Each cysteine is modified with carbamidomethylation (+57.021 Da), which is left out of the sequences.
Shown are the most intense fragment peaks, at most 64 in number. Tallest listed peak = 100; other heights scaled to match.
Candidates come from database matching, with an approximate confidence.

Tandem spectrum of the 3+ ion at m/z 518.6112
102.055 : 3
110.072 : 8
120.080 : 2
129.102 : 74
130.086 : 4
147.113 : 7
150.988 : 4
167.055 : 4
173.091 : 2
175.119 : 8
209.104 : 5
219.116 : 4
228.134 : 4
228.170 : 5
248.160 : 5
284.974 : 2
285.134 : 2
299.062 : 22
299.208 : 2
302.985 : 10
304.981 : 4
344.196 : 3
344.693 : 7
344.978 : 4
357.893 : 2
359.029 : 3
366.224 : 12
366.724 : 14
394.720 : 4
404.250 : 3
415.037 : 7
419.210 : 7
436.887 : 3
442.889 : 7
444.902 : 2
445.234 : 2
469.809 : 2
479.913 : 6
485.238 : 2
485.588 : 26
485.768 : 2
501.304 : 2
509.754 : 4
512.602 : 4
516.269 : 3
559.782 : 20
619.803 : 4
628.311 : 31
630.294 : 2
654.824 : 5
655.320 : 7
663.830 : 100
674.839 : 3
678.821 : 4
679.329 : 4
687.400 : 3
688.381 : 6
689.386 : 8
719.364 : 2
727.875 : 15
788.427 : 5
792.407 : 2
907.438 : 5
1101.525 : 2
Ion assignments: 175.119 y1, 344.196 y5++, 516.269 y8++, 559.782 y9++, 628.311 y10++, 419.210 y10+++, 663.830 y11++, 442.889 y11+++, 727.875 y12++, 485.588 y12+++, 228.170 b2, 299.208 b3, 1101.525 y9-NH3, 619.803 y10-NH3++, 654.824 y11-H2O++, 655.320 y11-NH3++, 719.364 y12-NH3++, 512.602 prec-H2O+++, 209.104 internal AH, 228.134 internal NL, 102.055 E immonium, 110.072 H immonium
Proposed sequence: VKAHSQTDRENLR
Probability: 99%
Modified residues: none
Monoisotopic mass: 1552.8070 Da
Error: +3.1 ppm
Explained intensity: 50%
Bonds covered: 7 of 12
Precursor neutral mass: 1552.812 Da
Order not fixed by the main ion series: Q6-D8, R9-L12

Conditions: The sample analysed here came from Homo sapiens. Sample conditions: strain: HCC1937; material: cells; extract: HLA class I bound peptides (immunoprecipitation); method: Q Exactive. Fragmentation = HCD.